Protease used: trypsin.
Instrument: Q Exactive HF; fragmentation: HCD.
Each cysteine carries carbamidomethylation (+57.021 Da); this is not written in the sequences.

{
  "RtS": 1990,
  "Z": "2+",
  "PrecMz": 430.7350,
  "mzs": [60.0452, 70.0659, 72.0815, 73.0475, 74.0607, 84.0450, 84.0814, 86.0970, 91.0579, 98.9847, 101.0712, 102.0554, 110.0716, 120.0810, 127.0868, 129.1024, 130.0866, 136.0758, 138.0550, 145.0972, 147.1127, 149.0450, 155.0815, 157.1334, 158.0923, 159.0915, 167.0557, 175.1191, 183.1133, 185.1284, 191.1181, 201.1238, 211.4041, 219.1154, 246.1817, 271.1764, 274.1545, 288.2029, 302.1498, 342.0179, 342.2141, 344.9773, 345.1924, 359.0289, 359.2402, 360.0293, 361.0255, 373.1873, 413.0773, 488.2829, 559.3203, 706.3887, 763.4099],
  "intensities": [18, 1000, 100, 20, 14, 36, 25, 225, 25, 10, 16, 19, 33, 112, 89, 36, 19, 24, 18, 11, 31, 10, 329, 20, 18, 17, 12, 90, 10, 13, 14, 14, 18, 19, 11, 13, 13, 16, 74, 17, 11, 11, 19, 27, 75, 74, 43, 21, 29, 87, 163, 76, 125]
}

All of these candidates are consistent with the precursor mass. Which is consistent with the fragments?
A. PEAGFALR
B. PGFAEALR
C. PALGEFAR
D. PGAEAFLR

B (PGFAEALR).

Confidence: very strong
Peak identities:
imm(P) 70.0659
imm(E-H2O) 84.0450
imm(L/I) 86.0970
imm(E) 102.0554
imm(F) 120.0810
a2 127.0868
b2 155.0815
AL-CO internal 157.1334
y1-NH3 158.0923
y1 175.1191
AL internal 185.1284
y2-NH3 271.1764
a3 274.1545
y2 288.2029
b3 302.1498
y3-NH3 342.2141
a4 345.1924
y3 359.2402
b4 373.1873
y4 488.2829
y5 559.3203
y6 706.3887
y7 763.4099